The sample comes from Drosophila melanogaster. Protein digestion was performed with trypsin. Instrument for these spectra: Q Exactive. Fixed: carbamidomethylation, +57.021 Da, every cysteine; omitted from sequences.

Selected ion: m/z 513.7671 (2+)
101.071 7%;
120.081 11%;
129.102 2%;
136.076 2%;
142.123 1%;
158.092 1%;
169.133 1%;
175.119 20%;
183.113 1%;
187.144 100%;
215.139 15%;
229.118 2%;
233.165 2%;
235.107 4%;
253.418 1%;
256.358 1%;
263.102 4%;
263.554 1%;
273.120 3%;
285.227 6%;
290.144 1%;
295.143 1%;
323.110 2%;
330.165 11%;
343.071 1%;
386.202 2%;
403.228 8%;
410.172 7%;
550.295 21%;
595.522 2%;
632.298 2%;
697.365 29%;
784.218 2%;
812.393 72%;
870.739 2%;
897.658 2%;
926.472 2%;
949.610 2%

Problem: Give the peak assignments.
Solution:
y1 +R	175.119
y2 +D	290.144
y3 +I	403.228
y4 +F	550.295
y5 +F	697.365
y6 +D	812.393
b2 +TL	215.139
b3 +D	330.165
y1-NH3	158.092
y2-NH3	273.120
y3-NH3	386.202
a2	187.144
int LD	229.118
int DF-CO	235.107
int DF	263.102
int FF	295.143
int DFF	410.172
imm F	120.081

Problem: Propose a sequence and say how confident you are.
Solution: TLDFFIDR, probability 99%

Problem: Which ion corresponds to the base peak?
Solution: Assignment for m/z 187.144: a2, i.e. the first 2 residues (TL), charge 1+, minus CO.

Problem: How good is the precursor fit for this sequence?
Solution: A theoretical m/z of 513.7664 puts the error at +1.4 ppm.

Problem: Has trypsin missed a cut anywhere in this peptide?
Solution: Count: 0.

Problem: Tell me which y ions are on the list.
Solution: y1, y2, y3, y4, y5 and y6.